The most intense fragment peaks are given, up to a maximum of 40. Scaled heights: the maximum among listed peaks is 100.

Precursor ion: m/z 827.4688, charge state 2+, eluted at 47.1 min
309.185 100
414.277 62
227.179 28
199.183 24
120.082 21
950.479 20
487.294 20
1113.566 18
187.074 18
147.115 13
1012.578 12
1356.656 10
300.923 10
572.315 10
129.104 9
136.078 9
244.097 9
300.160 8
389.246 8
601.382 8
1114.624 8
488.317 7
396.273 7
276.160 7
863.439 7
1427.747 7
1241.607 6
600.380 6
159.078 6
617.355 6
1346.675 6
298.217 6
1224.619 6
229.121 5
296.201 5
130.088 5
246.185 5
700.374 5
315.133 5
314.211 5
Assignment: ILADQTGQPIEVIEK [0.99]
Chemical formula: C73H124N18O25
Calculated monoisotopic mass: 1652.8985 Da
Precursor error: +14.8 ppm
Explained intensity: 26%
Protein match: ATP-dependent Clp protease proteolytic subunit (clpP, A0AAW9JQK9)
Neutral mass: 1652.923 Da
Peaks accounted for: b2 at 227.179; a2 at 199.183; y1 at 147.115; y9 at 1012.578; y1-H2O at 129.104; y3 at 389.246; y4 at 488.317; y2 at 276.160; y13 at 1427.747; y5 at 617.355; b3 at 298.217; y1-NH3 at 130.088; int(ADQ) at 315.133
Likely interfering peptide: GELDQYSYQYYVK [z=2] - b2 at 187.074; y2 at 246.185; b3 at 300.160; y4 at 572.315; y5 at 700.374; y6 at 863.439; y7 at 950.479; y9 at 1241.607

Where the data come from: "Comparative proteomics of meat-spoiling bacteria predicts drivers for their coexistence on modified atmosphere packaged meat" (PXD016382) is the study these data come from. Experimental condition: material: bacterial cells; medium: meat simulation medium; time: exponential growth phase. The protein sample was treated with trypsin for digestion. Recorded with HCD fragmentation (instrument: Q Exactive HF-X).